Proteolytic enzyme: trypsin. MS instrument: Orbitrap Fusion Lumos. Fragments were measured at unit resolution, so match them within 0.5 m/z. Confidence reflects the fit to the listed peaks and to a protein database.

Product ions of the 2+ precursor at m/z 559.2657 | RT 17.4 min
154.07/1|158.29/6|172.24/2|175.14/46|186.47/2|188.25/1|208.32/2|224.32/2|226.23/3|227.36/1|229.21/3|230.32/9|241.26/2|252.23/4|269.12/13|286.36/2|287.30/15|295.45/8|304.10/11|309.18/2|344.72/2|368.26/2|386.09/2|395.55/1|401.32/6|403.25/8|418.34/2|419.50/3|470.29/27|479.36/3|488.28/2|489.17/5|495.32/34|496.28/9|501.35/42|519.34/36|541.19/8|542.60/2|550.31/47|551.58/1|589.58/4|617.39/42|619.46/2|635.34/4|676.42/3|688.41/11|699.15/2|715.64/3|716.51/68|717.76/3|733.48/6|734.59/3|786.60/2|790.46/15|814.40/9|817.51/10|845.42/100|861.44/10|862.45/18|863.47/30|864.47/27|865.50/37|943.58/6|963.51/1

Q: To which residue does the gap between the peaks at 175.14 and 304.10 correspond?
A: Delta = 128.96; match: glutamate (E) (residue mass 129.04).

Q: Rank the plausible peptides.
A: [+229.1629]-GGGS[+79.9663]FVER
Probability: 99%
Alternatives: none

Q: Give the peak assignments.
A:
* 175.14 = y1
* 304.10 = y2
* 403.25 = y3
* 287.30 = b1
* 401.32 = b3
* 814.40 = b6
* 943.58 = b7
* 619.46 = y5-H3PO4
* 676.42 = y6-H3PO4
* 733.48 = y7-H3PO4
* 470.29 = b4-H3PO4
* 617.39 = b5-H3PO4
* 716.51 = b6-H3PO4
* 845.42 = b7-H3PO4
* 734.59 = y7-H3PO4 isotope

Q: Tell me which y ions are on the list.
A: y1, y2 and y3.